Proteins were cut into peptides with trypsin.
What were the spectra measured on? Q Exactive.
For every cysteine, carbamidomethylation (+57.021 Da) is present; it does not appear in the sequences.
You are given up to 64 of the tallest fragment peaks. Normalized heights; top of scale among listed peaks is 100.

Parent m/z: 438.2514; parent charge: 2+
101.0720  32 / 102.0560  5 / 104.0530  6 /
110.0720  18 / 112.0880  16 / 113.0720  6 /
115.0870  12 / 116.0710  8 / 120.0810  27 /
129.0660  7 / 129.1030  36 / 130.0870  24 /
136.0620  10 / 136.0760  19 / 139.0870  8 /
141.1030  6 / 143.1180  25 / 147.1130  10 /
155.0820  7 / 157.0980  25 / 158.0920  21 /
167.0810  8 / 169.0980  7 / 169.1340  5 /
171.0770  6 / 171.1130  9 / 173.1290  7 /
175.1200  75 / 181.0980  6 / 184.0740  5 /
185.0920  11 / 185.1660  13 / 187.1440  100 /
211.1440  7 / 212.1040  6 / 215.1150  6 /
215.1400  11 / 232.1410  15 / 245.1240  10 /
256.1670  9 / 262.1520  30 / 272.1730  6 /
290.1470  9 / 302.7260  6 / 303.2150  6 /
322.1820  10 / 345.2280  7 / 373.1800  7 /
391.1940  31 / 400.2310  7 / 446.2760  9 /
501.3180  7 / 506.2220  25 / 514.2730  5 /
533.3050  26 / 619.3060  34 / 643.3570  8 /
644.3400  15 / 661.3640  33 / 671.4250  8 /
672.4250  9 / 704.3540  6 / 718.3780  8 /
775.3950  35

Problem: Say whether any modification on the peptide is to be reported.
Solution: No, none.

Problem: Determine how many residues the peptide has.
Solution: 8 amino acid residues.

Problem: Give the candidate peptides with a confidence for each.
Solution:
#1 TLQSTLGR (99%)

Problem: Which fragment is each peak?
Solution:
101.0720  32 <immonium Q> / 102.0560  5 <unknown> / 104.0530  6 <unknown> /
110.0720  18 <unknown> / 112.0880  16 <immonium R-NH3> / 113.0720  6 <unknown> /
115.0870  12 <unknown> / 116.0710  8 <unknown> / 120.0810  27 <unknown> /
129.0660  7 <unknown> / 129.1030  36 <unknown> / 130.0870  24 <unknown> /
136.0620  10 <unknown> / 136.0760  19 <unknown> / 139.0870  8 <unknown> /
141.1030  6 <unknown> / 143.1180  25 <unknown> / 147.1130  10 <unknown> /
155.0820  7 <unknown> / 157.0980  25 <unknown> / 158.0920  21 <y1-NH3> /
167.0810  8 <unknown> / 169.0980  7 <unknown> / 169.1340  5 <unknown> /
171.0770  6 <unknown> / 171.1130  9 <unknown> / 173.1290  7 <unknown> /
175.1200  75 <y1> / 181.0980  6 <unknown> / 184.0740  5 <unknown> /
185.0920  11 <unknown> / 185.1660  13 <unknown> / 187.1440  100 <a2> /
211.1440  7 <unknown> / 212.1040  6 <unknown> / 215.1150  6 <y2-NH3> /
215.1400  11 <b2> / 232.1410  15 <y2> / 245.1240  10 <unknown> /
256.1670  9 <unknown> / 262.1520  30 <unknown> / 272.1730  6 <unknown> /
290.1470  9 <unknown> / 302.7260  6 <unknown> / 303.2150  6 <unknown> /
322.1820  10 <y6-H2O++> / 345.2280  7 <y3> / 373.1800  7 <unknown> /
391.1940  31 <unknown> / 400.2310  7 <unknown> / 446.2760  9 <y4> /
501.3180  7 <unknown> / 506.2220  25 <unknown> / 514.2730  5 <unknown> /
533.3050  26 <y5> / 619.3060  34 <unknown> / 643.3570  8 <y6-H2O> /
644.3400  15 <y6-NH3> / 661.3640  33 <y6> / 671.4250  8 <unknown> /
672.4250  9 <unknown> / 704.3540  6 <unknown> / 718.3780  8 <unknown> /
775.3950  35 <unknown>

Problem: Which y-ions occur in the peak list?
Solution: y1, y2, y3, y4, y5 and y6.

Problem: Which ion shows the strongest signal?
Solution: Identity of m/z 187.1440: a2 - the first 2 residues (TL), charge 1+, minus CO.